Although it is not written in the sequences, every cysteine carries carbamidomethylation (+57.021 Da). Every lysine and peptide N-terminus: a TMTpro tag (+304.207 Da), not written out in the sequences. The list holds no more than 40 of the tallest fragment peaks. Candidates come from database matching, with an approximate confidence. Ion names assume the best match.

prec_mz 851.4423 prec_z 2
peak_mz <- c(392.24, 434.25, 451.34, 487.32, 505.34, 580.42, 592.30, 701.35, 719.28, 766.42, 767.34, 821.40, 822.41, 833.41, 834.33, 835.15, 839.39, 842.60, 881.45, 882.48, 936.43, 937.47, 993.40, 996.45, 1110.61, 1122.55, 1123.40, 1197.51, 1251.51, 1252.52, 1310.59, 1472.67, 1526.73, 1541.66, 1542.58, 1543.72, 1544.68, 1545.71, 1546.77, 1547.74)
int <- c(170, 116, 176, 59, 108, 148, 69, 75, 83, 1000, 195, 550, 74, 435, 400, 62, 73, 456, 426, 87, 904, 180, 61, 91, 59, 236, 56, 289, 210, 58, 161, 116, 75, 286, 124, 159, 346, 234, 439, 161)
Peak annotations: 392.24 = b1 | 434.25 = y1-NH3 | 451.34 = y1 | 487.32 = b2-H2O | 505.34 = b2 | 580.42 = y2 | 592.30 = b3 | 766.42 = y4 | 767.34 = y4+i | 821.40 = b5 | 822.41 = b5+i | 842.60 = precursor-H2O²⁺ | 881.45 = y5 | 882.48 = y5+i | 936.43 = b6 | 937.47 = b6+i | 993.40 = b7 | 996.45 = y6 | 1110.61 = y7 | 1122.55 = b8 | 1123.40 = b8+i | 1197.51 = y8 | 1251.51 = b9 | 1252.52 = b9+i | 1310.59 = y9
Best match: SISNDDGEEK, secure
PTMs: only the fixed ones; Share of listed intensity explained: 66%; Backbone bonds with an ion: 9 of 9; From protein: Biorientation of chromosomes in cell division protein 1-like 1 (BOD1L1, Q8NFC6); Position in protein: 2930-2939; Observed mass: 1700.870 Da

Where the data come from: Sampled organism(s): Homo sapiens. Conditions of this sample: strain: HEK293; material: streptavidin pulldown of cell lysate; extract: biotinylated proteins (BASU proximity labelling, streptavidin enrichment); mixed conditions: ZIKV sfRNA-BoxB or control RNA motif, Zika virus or mock infection. Proteins were proteolysed with trypsin. MS2 spectra: CID, acquired on Q Exactive HF. The fragment scans are low resolution (about ±0.5 m/z).